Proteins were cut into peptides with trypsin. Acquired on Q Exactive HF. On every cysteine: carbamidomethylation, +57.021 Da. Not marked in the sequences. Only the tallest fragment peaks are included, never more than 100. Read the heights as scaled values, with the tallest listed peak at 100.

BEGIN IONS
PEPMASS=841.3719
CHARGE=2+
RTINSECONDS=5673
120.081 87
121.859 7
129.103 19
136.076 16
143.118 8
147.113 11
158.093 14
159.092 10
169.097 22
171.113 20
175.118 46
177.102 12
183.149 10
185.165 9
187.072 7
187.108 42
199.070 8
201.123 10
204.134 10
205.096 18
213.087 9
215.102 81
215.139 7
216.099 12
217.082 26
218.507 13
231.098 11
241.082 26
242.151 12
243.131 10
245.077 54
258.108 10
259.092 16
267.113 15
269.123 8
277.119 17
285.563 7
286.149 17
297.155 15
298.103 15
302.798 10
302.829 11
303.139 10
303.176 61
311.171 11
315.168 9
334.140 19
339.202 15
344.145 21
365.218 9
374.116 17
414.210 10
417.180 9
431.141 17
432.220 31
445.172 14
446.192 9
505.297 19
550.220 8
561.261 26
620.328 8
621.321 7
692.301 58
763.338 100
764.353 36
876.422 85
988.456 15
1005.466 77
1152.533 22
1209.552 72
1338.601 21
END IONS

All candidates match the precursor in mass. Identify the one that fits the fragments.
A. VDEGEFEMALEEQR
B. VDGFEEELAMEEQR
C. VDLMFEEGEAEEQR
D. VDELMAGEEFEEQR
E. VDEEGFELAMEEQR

E
b and y ions that find a matching peak: 10 for A, 9 for B, 5 for C, 7 for D and 13 for E.

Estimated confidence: 99%
Matched peaks:
y1: 175.12
y2: 303.18
y3: 432.22
y4: 561.26
y5: 692.30
y6: 763.34
y7: 876.42
y8: 1005.47
y9: 1152.53
y10: 1209.55
y11: 1338.60
b2: 215.10
b3: 344.15
y1-NH3: 158.09
y2-NH3: 286.15
y3-H2O: 414.21
a2: 187.11
internal GF-CO: 177.10
internal EG: 187.07
internal GF: 205.10
internal EL-CO: 215.14
internal DE-CO: 217.08
internal EE-CO: 231.10
internal EE-H2O: 241.08
internal EL: 243.13
internal DE: 245.08
internal EQ: 258.11
internal EE: 259.09
internal FE: 277.12
internal EGF: 334.14
internal DEE: 374.12
internal DEEG: 431.14
F immonium: 120.08